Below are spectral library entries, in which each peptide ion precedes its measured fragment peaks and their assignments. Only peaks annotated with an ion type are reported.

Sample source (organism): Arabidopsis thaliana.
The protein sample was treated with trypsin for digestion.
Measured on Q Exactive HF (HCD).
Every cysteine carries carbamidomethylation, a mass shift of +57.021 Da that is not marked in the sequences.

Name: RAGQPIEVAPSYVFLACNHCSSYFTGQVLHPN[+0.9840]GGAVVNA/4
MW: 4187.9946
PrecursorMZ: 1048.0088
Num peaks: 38
186.087 18 y2-H2O
187.071 66 y2-NH3
204.098 100 y2
214.119 36 internal-VN
286.139 16 y3-NH3
303.166 27 y3
376.707 9 b7++
398.167 18 internal-PN[+0.9840]GGA
413.226 14 b4
426.240 15 b8++
461.759 15 b9++
497.235 42 internal-PN[+0.9840]GGAV
623.362 9 b6
626.328 13 b12-H2O++
635.334 11 b12++
684.868 18 b13++
752.405 33 b7
758.400 14 b14++
799.394 24 y9
851.474 29 b8
922.510 59 b9
936.448 9 y10
1056.032 9 b19++
1179.560 10 b21++
1201.573 20 b32+++
1214.072 10 b22-H2O++
1214.575 16 b22-NH3++
1223.073 11 b22++
1263.266 48 b35+++
1269.658 13 b12
1296.287 64 b36+++
1304.615 18 b23++
1329.306 35 b37+++
1378.147 17 b24++
1521.220 9 b27++
1570.740 12 b28++
1627.277 20 b29++
1695.806 25 b30++
Conf.: fairly high

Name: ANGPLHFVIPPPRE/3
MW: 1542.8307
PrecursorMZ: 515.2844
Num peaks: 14
169.061 7 b2-NH3
186.087 7 b2
298.165 17 y5++
401.215 9 y3
498.266 31 y4
578.291 6 y5-NH3
595.320 100 y5
708.405 13 y6
720.350 8 b7-NH3
737.370 10 b7
807.478 8 y7
819.415 11 b8-NH3
836.443 13 b8
954.543 10 y8
Conf.: high

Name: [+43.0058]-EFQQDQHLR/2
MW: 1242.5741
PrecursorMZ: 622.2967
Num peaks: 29
145.061 19 a1
158.093 8 y1-NH3
173.056 56 b1
175.119 46 y1
257.124 6 internal-QQ
276.134 29 internal-FQ
288.203 28 y2
320.124 14 b2
372.151 5 internal-QQD
389.701 5 y6-H2O++
390.193 8 y6-NH3++
404.193 4 internal-FQQ
425.262 31 y3
453.731 20 y7-H2O++
454.225 35 y7-NH3++
462.736 7 y7++
527.758 5 y8-NH3++
536.273 28 y8++
553.321 46 y4
613.780 8 precursor-NH3++
651.323 5 y5-NH3
668.348 60 y5
778.398 8 y6-H2O
779.380 22 y6-NH3
796.406 100 y6
906.455 7 y7-H2O
907.439 31 y7-NH3
924.465 55 y7
1071.532 25 y8
Conf.: fairly high